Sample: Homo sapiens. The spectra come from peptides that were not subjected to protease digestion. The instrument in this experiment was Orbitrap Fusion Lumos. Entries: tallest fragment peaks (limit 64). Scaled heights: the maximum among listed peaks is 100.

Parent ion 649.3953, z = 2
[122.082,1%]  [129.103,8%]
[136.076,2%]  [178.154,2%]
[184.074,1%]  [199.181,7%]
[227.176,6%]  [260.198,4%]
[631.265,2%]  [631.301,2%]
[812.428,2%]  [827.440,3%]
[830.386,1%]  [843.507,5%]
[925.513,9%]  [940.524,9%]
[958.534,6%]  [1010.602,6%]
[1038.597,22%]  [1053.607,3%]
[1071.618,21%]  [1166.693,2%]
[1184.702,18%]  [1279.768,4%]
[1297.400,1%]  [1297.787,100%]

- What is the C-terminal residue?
  Leucine or isoleucine, L/I.

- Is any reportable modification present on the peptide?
  Nope.

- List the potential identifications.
  ILLDERGQIKL [0.98]

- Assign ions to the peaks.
  y2 260.198
y7 843.507
y8 958.534
y9 1071.618
y10 1184.702
b2 227.176
b8 925.513
b9 1038.597
b10 1166.693
y8-H2O 940.524
y9-H2O 1053.607
a2 199.181
a9 1010.602
precursor 1297.787

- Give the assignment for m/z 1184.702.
  Identity of m/z 1184.702: y10 - the last 10 residues (LLDERGQIKL), charge 1+.

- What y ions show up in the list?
  y2, y7, y8, y9 and y10.

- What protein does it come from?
  Dual specificity mitogen-activated protein kinase kinase 7 (MAP2K7, O14733), residues 249 to 259.